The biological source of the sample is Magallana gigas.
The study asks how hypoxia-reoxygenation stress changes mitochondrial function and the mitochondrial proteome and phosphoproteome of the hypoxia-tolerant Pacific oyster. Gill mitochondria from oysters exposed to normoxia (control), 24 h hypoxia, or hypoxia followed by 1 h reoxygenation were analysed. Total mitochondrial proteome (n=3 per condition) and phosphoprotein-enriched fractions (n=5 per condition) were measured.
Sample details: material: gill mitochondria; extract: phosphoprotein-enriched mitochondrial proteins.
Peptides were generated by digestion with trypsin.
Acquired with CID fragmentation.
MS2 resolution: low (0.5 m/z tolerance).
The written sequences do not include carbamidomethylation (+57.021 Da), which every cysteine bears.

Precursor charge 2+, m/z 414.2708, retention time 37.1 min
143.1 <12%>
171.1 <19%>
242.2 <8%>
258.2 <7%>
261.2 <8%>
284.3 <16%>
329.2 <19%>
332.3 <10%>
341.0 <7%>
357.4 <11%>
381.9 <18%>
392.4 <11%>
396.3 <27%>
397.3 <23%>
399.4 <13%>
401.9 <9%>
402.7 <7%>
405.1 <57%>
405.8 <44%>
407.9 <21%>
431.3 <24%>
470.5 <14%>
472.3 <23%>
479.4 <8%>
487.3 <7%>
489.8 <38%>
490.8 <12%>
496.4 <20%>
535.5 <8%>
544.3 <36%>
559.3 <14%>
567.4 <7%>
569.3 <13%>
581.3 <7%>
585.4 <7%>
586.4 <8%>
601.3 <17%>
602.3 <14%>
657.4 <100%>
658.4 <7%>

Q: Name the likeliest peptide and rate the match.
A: AVILVANK, probability 0.99

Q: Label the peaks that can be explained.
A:
m/z 143.1: a2
m/z 171.1: b2
m/z 261.2: y2
m/z 284.3: b3
m/z 329.2: y6(2+)
m/z 332.3: y3
m/z 405.1: precursor-18(2+)
m/z 431.3: y4
m/z 496.4: b5
m/z 544.3: y5
m/z 567.4: b6
m/z 657.4: y6
m/z 658.4: y6 13C

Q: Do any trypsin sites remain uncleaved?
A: The peptide contains none.